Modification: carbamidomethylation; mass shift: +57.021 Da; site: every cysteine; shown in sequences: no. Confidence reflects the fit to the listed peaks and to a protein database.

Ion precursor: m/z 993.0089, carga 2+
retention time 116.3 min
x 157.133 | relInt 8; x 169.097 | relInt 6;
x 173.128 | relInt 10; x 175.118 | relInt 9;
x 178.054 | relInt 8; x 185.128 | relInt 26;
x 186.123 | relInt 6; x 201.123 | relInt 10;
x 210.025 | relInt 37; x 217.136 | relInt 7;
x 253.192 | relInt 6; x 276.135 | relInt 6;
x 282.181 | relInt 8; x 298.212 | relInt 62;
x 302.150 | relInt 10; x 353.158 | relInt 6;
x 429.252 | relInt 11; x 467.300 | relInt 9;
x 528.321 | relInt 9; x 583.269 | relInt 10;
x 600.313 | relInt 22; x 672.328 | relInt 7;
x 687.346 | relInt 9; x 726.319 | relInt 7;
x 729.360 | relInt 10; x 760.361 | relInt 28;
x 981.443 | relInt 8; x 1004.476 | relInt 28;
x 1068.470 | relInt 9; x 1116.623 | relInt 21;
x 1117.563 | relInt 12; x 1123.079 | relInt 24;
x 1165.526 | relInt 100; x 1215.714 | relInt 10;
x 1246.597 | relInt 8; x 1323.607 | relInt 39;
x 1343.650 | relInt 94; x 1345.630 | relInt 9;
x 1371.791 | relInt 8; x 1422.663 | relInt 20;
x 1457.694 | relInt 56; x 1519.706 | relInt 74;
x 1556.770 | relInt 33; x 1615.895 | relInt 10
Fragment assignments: a2 at 157.133, y1 at 175.118, b2 at 185.128, b3 at 298.212, b4 at 429.252, b5 at 528.321, y11++ at 672.328, y8 at 1004.476, y9 at 1117.563, y10 at 1246.597, y11 at 1343.650, y12 at 1457.694, y13 at 1556.770
Candidate sequences:
  AILMVNPEICTGHLNFR	99%
Chemical formula: C87H141N25O24S2 | Precursor error: +0.5 ppm | Intensity explained: 40% | Bond coverage: 9 of 16 | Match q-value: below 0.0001 | Source protein: Beta-ketodecanoyl-[acyl-carrier-protein] synthase (PA3286, Q9HYV7) | Residues: 154-170 | Protein's organism: Pseudomonas aeruginosa | Neutral mass: 1984.003 Da | Order not shown by the fragments: A1-I2, C10-F16

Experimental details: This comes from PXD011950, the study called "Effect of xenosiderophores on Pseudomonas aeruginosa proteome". This one is from Pseudomonas aeruginosa PAO1. Cells lysed by sonication; protein precipitated with ammonium acetate in methanol, reduced, alkylated and digested with trypsin; nanoLC-MS/MS on an EASY-nLC 1000 with a Q Exactive Plus, label-free shotgun proteomics. The sample: strain: PAO1; material: cell lysate; medium: iron-starvation medium. Digestion enzyme: trypsin.